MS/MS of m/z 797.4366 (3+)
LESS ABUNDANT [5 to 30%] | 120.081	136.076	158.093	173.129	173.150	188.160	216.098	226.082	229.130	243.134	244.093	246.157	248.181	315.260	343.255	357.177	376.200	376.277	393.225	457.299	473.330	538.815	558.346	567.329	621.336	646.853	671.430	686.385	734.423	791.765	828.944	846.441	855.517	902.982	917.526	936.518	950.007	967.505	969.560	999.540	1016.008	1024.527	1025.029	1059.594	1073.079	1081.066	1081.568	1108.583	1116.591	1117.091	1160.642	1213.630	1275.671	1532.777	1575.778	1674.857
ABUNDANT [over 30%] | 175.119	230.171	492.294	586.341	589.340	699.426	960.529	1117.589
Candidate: [TMT6plex]-LNEIVGNEDTVSRLEVFAR (99%)
PTMs: a TMT 6/10/11-plex tag on the N-terminus | Calculated monoisotopic mass: 2389.2804 Da | From protein: Replication factor C subunit 2 (RFC2, P35250) | Protein positions: 47-65 | Species: Homo sapiens | Precursor neutral mass: 2389.288 Da
Peak annotations:
m/z 175.119: y1
m/z 246.157: y2
m/z 393.225: y3
m/z 492.294: y4
m/z 621.336: y5
m/z 734.423: y6
m/z 538.815: y9++
m/z 589.340: y10++
m/z 646.853: y11++
m/z 846.441: y15++
m/z 902.982: y16++
m/z 967.505: y17++
m/z 1024.527: y18++
m/z 343.255: b1
m/z 457.299: b2
m/z 586.341: b3
m/z 699.426: b4
m/z 855.517: b6
m/z 969.560: b7
m/z 1213.630: b9
m/z 828.944: b13++
m/z 950.007: b15++
m/z 999.540: b16++
m/z 1073.079: b17++
m/z 158.093: y1-NH3
m/z 229.130: y2-NH3
m/z 376.200: y3-NH3
m/z 960.529: y8-NH3
m/z 1059.594: y9-NH3
m/z 1160.642: y10-NH3
m/z 1275.671: y11-NH3
m/z 1575.778: y14-NH3
m/z 1674.857: y15-NH3
m/z 1016.008: y18-NH3++
m/z 1081.568: b8-NH3
m/z 315.260: a1
m/z 558.346: a3
m/z 671.430: a4
m/z 791.765: precursor-NH3+++
m/z 216.098: NE-CO internal
m/z 226.082: NE-H2O internal
m/z 243.134: EI internal
m/z 244.093: NE internal
m/z 357.177: NEI internal
m/z 120.081: immonium F
m/z 230.171: intact tag
m/z 1025.029: y18++ isotope

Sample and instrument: The biological source of the sample is Homo sapiens. The sample: material: lung tissue; clinical group: never-smoker lung adenocarcinoma without EGFR or ALK alteration; extract: tryptic peptides, high-pH reversed-phase fraction, global proteome; fraction: 17. Protease: trypsin. MS instrument: Q Exactive | fragmentation: HCD.